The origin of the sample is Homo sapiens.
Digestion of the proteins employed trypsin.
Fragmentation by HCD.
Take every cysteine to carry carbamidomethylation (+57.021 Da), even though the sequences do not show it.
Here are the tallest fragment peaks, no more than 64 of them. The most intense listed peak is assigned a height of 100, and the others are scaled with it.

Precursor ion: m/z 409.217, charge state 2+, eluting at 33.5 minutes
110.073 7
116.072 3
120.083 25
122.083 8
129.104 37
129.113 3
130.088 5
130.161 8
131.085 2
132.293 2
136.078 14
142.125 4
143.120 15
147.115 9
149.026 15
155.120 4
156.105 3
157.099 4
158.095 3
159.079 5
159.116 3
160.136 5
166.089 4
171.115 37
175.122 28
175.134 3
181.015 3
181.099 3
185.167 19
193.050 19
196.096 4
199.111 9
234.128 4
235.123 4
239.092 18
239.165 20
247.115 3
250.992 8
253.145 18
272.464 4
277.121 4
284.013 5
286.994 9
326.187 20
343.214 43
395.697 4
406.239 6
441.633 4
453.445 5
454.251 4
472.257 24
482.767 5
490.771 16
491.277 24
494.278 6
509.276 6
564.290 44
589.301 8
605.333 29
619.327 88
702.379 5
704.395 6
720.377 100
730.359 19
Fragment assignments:
* 175.122 = y1 +R
* 343.214 = y3 +PA
* 472.257 = y4 +E
* 619.327 = y5 +F
* 720.377 = y6 +T
* 199.111 = b2 +PT
* 158.095 = y1-NH3
* 326.187 = y3-NH3
* 454.251 = y4-H2O
* 181.099 = b2-H2O
* 171.115 = a2
* 277.121 = internal FE
* 120.083 = immonium F
Assignment: PTFEPAR (prob. 99%)
Calculated mass: 816.4130 Da
Matched intensity: 44%
Bonds covered: 5 of 6
Protein match: Spliceosome-associated protein CWC15 homolog (CWC15, Q9P013)
Location: 7-13
Neutral mass: 816.419 Da